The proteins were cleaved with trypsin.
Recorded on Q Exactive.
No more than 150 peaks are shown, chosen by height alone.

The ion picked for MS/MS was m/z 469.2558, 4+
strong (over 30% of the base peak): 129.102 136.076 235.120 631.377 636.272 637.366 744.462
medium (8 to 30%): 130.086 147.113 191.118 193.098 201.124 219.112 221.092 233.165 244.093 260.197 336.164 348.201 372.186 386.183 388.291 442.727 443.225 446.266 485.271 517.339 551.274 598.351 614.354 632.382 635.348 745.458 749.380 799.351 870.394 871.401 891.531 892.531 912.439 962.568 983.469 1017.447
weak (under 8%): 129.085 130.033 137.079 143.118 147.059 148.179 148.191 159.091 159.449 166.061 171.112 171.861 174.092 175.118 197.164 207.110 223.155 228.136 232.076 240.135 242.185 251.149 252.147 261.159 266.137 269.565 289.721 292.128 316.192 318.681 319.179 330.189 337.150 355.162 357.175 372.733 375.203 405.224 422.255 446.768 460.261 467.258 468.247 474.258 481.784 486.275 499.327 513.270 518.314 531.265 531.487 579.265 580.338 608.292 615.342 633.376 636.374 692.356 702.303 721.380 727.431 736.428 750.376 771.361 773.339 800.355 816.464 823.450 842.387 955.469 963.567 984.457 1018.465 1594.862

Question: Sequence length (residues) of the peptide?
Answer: 16 residues.

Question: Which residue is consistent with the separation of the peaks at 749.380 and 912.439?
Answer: Peak-to-peak difference 163.059; matches tyrosine (Y), residue mass 163.063.

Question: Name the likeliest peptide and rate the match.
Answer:
#1 LPHLGC(pam)GYAFINEKLK (confidence 90%)

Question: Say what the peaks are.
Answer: 129.10 y1-H2O+, 130.09 y1-NH3+, 136.08 immonium Y, 137.08 immonium Y isotope, 147.11 y1+, 242.19 y2-H2O+, 260.20 y2+, 292.13 internal-GYA, 316.19 y5++, 330.19 b3-H2O+, 348.20 b3+, 357.18 internal-INE, 372.19 internal-NEK, 372.73 y6++, 375.20 internal-FIN, 388.29 y3+, 405.22 internal-PHLG, 446.27 y7++, 446.77 y7++ isotope, 481.78 y8++, 485.27 internal-INEK, 486.28 internal-INEK isotope, 499.33 y4-H2O+, 517.34 y4+, 518.31 b5+, 614.35 y5-NH3+, 631.38 y5+, 632.38 y5+ isotope, 692.36 b6+, 721.38 a7+, 727.43 y6-NH3+, 744.46 y6+, 749.38 b7+, 891.53 y7+, 892.53 y7+ isotope, 912.44 b8+, 962.57 y8+, 963.57 y8+ isotope, 983.47 b9+

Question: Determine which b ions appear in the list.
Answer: b3, b5, b6, b7, b8 and b9.